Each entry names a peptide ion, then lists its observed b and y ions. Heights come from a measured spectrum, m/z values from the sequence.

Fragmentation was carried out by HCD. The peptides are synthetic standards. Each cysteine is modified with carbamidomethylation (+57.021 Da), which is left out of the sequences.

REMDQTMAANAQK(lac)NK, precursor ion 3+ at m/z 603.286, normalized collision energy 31
147.113;36 [y1] / 261.156;177 [y2] / 286.151;71 [b2] / 330.642;27 [b5 2+] / 330.687;17 [y5 2+] / 381.166;96 [b6 2+] /
387.709;88 [y6 2+] / 417.191;155 [b3] / 423.227;41 [y7 2+] / 446.686;114 [b7 2+] / 461.272;368 [y3] / 482.205;41 [b8 2+] /
517.723;20 [b9 2+] / 532.218;337 [b4] / 589.330;214 [y4] / 610.263;124 [b11 2+] / 660.277;326 [b5] / 660.367;171 [y5] /
674.293;17 [b12 2+] / 696.333;16 [y12 2+] / 761.325;999 [b6] / 774.410;307 [y6] / 845.448;325 [y7] / 892.365;225 [b7] /
916.485;361 [y8] / 963.402;185 [b8] / 1034.439;131 [b9] / 1047.525;126 [y9] / 1148.482;16 [b10] / 1148.573;4 [y10] /
1219.519;7 [b11]

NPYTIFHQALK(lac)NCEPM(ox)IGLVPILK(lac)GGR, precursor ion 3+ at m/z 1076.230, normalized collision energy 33
175.119;59 [y1] / 212.103;46 [b2] / 232.140;21 [y2] / 289.162;106 [y3] / 375.166;53 [b3] / 406.753;35 [y7 2+] /
476.214;26 [b4] / 489.278;85 [y4] / 536.764;26 [b9 2+] / 602.362;70 [y5] / 693.364;28 [b11 2+] / 715.446;32 [y6] /
719.926;57 [y13 2+] / 736.366;33 [b6] / 750.386;16 [b12 2+] / 812.499;999 [y7] / 873.425;56 [b7] / 911.567;223 [y8] /
1001.484;83 [b8] / 1024.651;90 [y9] / 1072.521;132 [b9] / 1081.673;573 [y10] / 1102.019;74 [b18 2+] / 1185.605;192 [b10] /
1194.757;202 [y11] / 1385.721;140 [b11] / 1438.845;162 [y13] / 1499.764;58 [b12] / 1567.888;20 [y14]

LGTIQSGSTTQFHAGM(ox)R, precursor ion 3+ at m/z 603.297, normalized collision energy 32
171.113;410 [b2] / 175.119;461 [y1] / 190.092;8 [y3 2+] / 272.160;584 [b3] / 294.140;65 [y5 2+] / 367.674;71 [y6 2+] /
379.176;240 [y3] / 385.245;15 [b4] / 450.213;375 [y4] / 482.227;274 [y8 2+] / 513.303;34 [b5] / 587.272;417 [y5] /
600.335;64 [b6] / 604.777;249 [y11 2+] / 648.294;999 [y12 2+] / 679.839;18 [b13 2+] / 712.323;397 [y13 2+] / 734.340;360 [y6] /
744.389;41 [b8] / 768.865;57 [y14 2+] / 819.389;30 [y15 2+] / 847.899;175 [y16 2+] / 862.399;220 [y7] / 963.447;74 [y8] /
1064.494;67 [y9] / 1151.526;14 [y10] / 1208.548;57 [y11] / 1295.580;82 [y12]

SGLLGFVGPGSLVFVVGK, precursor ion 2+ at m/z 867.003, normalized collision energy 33
145.061;29 [b2] / 147.113;123 [y1] / 204.134;296 [y2] / 258.145;648 [b3] / 303.203;261 [y3] / 371.229;56 [b4] /
402.271;137 [y4] / 428.250;138 [b5] / 501.803;51 [y10 2+] / 549.340;355 [y5] / 575.319;179 [b6] / 648.408;139 [y6] /
674.387;79 [b7] / 761.492;52 [y7] / 848.524;72 [y8] / 905.545;57 [y9] / 1002.598;456 [y10] / 1059.620;999 [y11] /
1158.688;370 [y12] / 1305.757;66 [y13] / 1362.778;305 [y14]

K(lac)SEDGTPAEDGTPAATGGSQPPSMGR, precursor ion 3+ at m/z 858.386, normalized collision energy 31
175.119;201 [y1] / 232.140;97 [y2] / 274.136;125 [y5 2+] / 288.155;121 [b2] / 322.663;399 [y6 2+] / 363.181;39 [y3] /
394.177;28 [b7 2+] / 417.198;118 [b3] / 450.213;51 [y4] / 532.225;62 [b4] / 537.753;93 [y11 2+] / 547.266;239 [y5] /
573.272;46 [y12 2+] / 630.765;16 [b12 2+] / 644.318;999 [y6] / 657.317;240 [y14 2+] / 679.291;8 [b13 2+] / 690.294;199 [b6] /
736.352;7 [y16 2+] / 750.328;27 [b15 2+] / 772.377;190 [y7] / 787.347;62 [b7] / 829.363;5 [b17 2+] / 916.431;106 [y9] /
965.419;32 [b20 2+] / 973.452;326 [y10] / 987.427;23 [b9] / 1074.500;183 [y11] / 1102.453;6 [b10] / 1145.537;205 [y12] /
1159.475;15 [b11] / 1216.574;15 [y13] / 1260.523;119 [b12] / 1313.627;98 [y14]

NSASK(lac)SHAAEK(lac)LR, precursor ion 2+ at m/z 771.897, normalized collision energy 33
175.119;413 [y1] / 202.082;279 [b2] / 273.119;205 [b3] / 288.203;292 [y2] / 360.151;69 [b4] / 448.751;146 [y7 2+] /
488.319;159 [y3] / 592.325;119 [y9 2+] / 617.362;131 [y4] / 635.841;378 [y10 2+] / 671.360;228 [y11 2+] / 688.399;443 [y5] /
714.876;153 [y12 2+] / 759.436;641 [y6] / 784.358;95 [b7] / 855.396;95 [b8] / 896.495;567 [y7] / 926.433;51 [b9] /
983.527;999 [y8] / 1055.475;95 [b10] / 1183.643;217 [y9] / 1270.675;433 [y10] / 1341.712;123 [y11] / 1368.675;52 [b12]

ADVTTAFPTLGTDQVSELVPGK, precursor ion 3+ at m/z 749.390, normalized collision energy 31
147.113;117 [y1] / 187.071;83 [b2] / 204.134;118 [y2] / 286.140;47 [b3] / 301.187;999 [y3] / 365.211;2 [y7 2+] /
387.187;79 [b4] / 400.255;95 [y4] / 513.340;55 [y5] / 559.272;64 [b6] / 615.322;42 [y12 2+] / 642.382;14 [y6] /
706.341;64 [b7] / 729.414;68 [y7] / 770.914;48 [y15 2+] / 803.393;4 [b8] / 828.483;46 [y8] / 844.449;11 [y16 2+] /
904.441;184 [b9] / 956.541;5 [y9] / 1017.525;13 [b10] / 1030.549;2 [y20 2+] / 1071.568;28 [y10] / 1229.637;20 [y12] /
1342.721;11 [y13] / 1443.769;5 [y14] / 1540.822;11 [y15]